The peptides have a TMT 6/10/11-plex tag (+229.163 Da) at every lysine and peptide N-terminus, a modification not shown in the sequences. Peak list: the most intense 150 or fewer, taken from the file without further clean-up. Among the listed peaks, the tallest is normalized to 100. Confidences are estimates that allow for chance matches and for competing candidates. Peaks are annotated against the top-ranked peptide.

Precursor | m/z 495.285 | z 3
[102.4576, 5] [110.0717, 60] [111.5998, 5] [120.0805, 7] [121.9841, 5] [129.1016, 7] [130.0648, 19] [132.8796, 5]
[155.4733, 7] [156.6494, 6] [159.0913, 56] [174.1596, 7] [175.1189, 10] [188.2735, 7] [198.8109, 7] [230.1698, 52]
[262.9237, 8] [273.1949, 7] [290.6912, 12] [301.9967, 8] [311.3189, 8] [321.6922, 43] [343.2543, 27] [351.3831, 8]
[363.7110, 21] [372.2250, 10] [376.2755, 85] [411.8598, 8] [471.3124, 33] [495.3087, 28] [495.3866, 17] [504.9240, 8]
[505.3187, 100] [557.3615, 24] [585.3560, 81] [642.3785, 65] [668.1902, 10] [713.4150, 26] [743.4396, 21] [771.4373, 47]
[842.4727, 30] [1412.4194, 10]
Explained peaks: 376.28: y1 +K; 505.32: y2 +E; 642.38: y3 +H; 321.69: y3 2+; 713.42: y4 +A; 343.25: b1 +L; 471.31: b2 +Q; 585.36: b3 +N; 771.44: b4 +W; 842.47: b5 +A; 557.36: a3; 743.44: a4; 110.07: imm H; 159.09: imm W; 230.17: whole tag
Proposed peptide: LQNWAHEK, probability 99%
Molecular formula: C62[13C]8H108N16[15N]2O17
Bonds covered: 7 of 7
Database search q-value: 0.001
Taxon: Canis lupus

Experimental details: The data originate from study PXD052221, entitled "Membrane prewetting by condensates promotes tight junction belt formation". The biological source of the sample is Canis lupus familiaris. Experimental condition: strain: MDCK-II. The proteins were cleaved with trypsin. Which instrument? Orbitrap Fusion Lumos.